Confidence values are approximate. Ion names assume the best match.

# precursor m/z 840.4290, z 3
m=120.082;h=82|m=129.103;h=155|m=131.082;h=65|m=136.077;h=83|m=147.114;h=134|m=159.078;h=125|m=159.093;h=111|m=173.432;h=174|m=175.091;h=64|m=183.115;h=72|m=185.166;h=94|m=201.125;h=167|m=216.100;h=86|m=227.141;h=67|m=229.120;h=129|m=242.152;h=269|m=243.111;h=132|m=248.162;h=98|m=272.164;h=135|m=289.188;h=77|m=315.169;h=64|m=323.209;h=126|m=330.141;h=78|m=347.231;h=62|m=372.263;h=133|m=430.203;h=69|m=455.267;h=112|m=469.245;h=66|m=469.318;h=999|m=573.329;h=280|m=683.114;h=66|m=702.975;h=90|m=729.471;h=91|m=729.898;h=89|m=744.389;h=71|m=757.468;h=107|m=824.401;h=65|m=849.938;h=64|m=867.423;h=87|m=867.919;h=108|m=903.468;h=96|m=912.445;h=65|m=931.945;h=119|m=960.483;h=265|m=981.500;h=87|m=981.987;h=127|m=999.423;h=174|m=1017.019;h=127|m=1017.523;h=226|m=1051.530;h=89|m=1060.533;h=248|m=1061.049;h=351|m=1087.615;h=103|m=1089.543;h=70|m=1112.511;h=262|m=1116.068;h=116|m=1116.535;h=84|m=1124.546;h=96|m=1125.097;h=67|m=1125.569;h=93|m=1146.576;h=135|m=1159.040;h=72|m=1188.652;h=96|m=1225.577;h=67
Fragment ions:
| m/z | ion |
|---|---|
| 573.329 | y5 |
| 960.483 | y17²⁺ |
| 1060.533 | y19²⁺ |
| 1017.523 | y18²⁺ M+1 |
| 129.103 | y1-H2O |
| 272.164 | b3 |
| 147.114 | y1 |
| 1017.019 | y18²⁺ |
| 159.078 | b2 |
| 1116.068 | y20-NH3²⁺ |
| 159.093 | immonium W |
| 1087.615 | y10 |
| 248.162 | y2 |
| 903.468 | y16²⁺ |
| 1188.652 | y11 |
| 729.898 | y14²⁺ |
| 1051.530 | y19-H2O²⁺ |
| 469.245 | b5-H2O |
| 131.082 | a2 |
| 315.169 | internal-SIN |
| 347.231 | y3 |
Proposed peptide: SALQSINEW(+31.99)AAQTTDGKLPEVTK
Confidence in the match: fairly confident, 85%
Next best: another sequence or form (doubtful, 15%)
PTMs: dioxidation on W9
Elemental formula: C108H175N29O40
Theoretical neutral mass: 2518.2551 Da
Share of listed intensity explained: 33%
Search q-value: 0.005
From protein: Serpin H1 (SERPINH1, P50454)

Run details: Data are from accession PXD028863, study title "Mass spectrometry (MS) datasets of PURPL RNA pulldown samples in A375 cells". Taxon: Homo sapiens. Recorded for this sample: strain: A375; material: cell lysate; treatment: RNA pulldown bait EGFP RNA (control); extract: RNA pulldown, in-gel trypsin digest. Cleaved with trypsin. Which instrument and fragmentation? Orbitrap Fusion and HCD.